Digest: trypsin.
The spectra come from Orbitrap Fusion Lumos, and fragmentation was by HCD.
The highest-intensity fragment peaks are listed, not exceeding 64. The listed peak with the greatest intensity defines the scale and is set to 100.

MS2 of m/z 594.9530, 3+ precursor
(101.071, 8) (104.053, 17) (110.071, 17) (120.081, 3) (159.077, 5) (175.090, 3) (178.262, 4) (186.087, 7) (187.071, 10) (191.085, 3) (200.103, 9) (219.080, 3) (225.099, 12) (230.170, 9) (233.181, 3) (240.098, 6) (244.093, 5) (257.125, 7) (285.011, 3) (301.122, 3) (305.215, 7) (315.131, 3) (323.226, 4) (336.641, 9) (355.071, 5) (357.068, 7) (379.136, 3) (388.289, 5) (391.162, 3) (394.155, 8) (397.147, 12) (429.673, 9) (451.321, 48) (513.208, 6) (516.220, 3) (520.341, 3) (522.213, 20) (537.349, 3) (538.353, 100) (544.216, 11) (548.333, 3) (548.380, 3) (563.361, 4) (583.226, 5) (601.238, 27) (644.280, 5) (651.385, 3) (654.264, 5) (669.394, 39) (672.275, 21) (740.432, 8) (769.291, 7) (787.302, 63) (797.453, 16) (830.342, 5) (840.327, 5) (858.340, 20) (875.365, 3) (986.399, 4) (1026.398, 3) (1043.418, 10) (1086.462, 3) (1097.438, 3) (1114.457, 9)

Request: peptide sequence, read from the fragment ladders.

The precursor at m/z 594.9530 with charge 3+ has a neutral mass of 1781.837 Da.

Starting from water plus a proton (19.018), the y series reads from the C-terminus:
y1 451.321: +432.303 = K(+304.21)
y2 538.353: +87.032 = S
y3 669.394: +131.041 = M
y4 740.432: +71.038 = A
y5 797.453: +57.021 = G
What is left from the last y ion to MH+: 985.39 = an unread stretch

b-ion ladder, read starting at the N-terminus, from a single proton (1.007):
b2 225.099: +224.092 = a gap that may be H + S (this step gives no order)
b4 397.147: +172.048 = a gap that may be D + G (this step gives no order)
b5 544.216: +147.069 = F
b6 601.238: +57.022 = G
b7 672.275: +71.037 = A
b8 787.302: +115.027 = D
b9 858.340: +71.038 = A
b10 986.399: +128.059 = Q
b11 1043.418: +57.019 = G
b12 1114.457: +71.039 = A
Last b ion to whole peptide (MH+, less water): 650.38 = an unread stretch

These singly charged ions give only part of the sequence: [gap 224.092][gap 172.048]FGADAQGAMSK[+304.2071].

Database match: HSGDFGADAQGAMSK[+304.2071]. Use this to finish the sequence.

Gap 224.092 -> HS (224.091)
Gap 172.048 -> GD (172.048)
Whole peptide: calculated 1781.833 Da, measured 1781.837.

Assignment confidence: almost certain, 99%
Ion assignments:
451.32: y1 +K[+304.2071]
538.35: y2 +S
669.39: y3 +M
740.43: y4 +A
797.45: y5 +G
225.10: b2 +HS
397.15: b4 +GD
544.22: b5 +F
601.24: b6 +G
301.12: b6++
672.28: b7 +A
336.64: b7++
787.30: b8 +D
394.16: b8++
858.34: b9 +A
429.67: b9++
986.40: b10 +Q
1043.42: b11 +G
522.21: b11++
1114.46: b12 +A
520.34: y2-H2O
651.39: y3-H2O
379.14: b4-H2O
583.23: b6-H2O
654.26: b7-H2O
769.29: b8-H2O
840.33: b9-H2O
1026.40: b11-NH3
513.21: b11-H2O++
1097.44: b12-NH3
516.22: a5
644.28: a7
830.34: a9
1086.46: a12
159.08: internal AD-CO
186.09: internal QG
187.07: internal AD
191.09: internal MS-CO
200.10: internal AQ
219.08: internal MS
244.09: internal GAD
257.13: internal AQG
315.13: internal DAQ
391.16: internal DFGA
101.07: imm Q
104.05: imm M
110.07: imm H
120.08: imm F
305.22: tag ion